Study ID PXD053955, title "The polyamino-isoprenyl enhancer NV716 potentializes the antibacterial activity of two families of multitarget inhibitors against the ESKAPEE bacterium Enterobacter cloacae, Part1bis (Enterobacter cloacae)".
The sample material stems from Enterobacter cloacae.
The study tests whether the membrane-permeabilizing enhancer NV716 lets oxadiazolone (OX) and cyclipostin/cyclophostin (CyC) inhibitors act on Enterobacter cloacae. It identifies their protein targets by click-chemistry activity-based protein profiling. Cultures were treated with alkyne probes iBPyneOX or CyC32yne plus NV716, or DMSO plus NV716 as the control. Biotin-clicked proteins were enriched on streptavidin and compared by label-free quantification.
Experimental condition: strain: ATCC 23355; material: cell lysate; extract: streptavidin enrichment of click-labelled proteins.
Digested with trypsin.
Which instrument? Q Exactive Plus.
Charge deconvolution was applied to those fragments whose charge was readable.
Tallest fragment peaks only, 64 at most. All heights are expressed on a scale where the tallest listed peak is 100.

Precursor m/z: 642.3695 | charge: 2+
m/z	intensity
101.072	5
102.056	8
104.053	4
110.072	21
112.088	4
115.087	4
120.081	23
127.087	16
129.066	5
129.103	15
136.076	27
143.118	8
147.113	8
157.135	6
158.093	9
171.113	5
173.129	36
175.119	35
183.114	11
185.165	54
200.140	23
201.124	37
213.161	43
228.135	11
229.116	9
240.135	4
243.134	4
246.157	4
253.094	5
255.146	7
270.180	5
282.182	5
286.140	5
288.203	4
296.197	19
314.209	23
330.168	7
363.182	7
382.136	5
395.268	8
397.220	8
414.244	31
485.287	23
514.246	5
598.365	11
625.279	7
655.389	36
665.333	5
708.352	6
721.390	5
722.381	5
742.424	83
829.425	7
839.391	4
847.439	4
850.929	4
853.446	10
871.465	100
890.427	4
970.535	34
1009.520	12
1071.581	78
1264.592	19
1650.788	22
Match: IVTVESGLAPAAR, probability 99%
Modifications: none
Monoisotopic mass: 1282.7245 Da
Intensity explained: 69%
Bonds covered: 10 of 12
Protein's organism: Enterobacter cloacae
Precursor neutral mass: 1282.724 Da
Order not fixed by the main ion series: I1-V2, P10-A11
Ions assigned: 871.465 is y9, 742.424 is y8, 1071.581 is y11, 185.165 is a2, 213.161 is b2, 201.124 is int. VT, 655.389 is y7, 173.129 is int. VT-CO, 175.119 is y1, 970.535 is y10, 414.244 is y4, 314.209 is b3, 485.287 is y5, 296.197 is b3-H2O, 598.365 is y6, 183.114 is int. VT-H2O, 853.446 is y9-H2O, 158.093 is y1-NH3, 143.118 is int. GL-CO, 395.268 is b4-H2O, 102.056 is immonium E, 397.220 is y4-NH3, 330.168 is int. TVE, 282.182 is int. LAP, 171.113 is int. GL, 240.135 is int. APA, 246.157 is y2, 112.088 is immonium R-NH3